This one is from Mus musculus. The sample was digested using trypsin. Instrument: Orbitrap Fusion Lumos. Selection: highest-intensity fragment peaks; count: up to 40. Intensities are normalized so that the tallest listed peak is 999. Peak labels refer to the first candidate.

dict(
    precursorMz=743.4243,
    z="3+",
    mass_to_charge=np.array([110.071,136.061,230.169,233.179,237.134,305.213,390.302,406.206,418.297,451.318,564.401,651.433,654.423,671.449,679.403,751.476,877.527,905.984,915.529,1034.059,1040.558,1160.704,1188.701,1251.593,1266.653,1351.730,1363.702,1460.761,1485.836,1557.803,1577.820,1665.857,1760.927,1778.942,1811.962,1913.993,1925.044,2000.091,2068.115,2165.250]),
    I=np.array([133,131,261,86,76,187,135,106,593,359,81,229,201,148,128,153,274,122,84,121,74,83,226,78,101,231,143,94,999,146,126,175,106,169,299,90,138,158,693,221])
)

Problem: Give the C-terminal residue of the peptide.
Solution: Lysine, written K.

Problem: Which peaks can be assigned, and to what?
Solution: y1 = 451.318, y2 = 564.401, y3 = 651.433, y5 = 877.527, y6 = 1040.558, y8 = 1266.653, y9 = 1363.702, y10 = 1460.761, y11 = 1557.803, y13^2+ = 905.984, b1 = 418.297, b3 = 671.449, b8 = 1188.701, b9 = 1351.730, b11 = 1577.820, b3-17 = 654.423, b4-17 = 751.476, b13-17 = 1760.927, a1 = 390.302, a8 = 1160.704, cleaved tag = 305.213

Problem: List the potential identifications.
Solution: (tmtpro)-LPRPPPPEM(diox)PESLK(tmtpro) (high)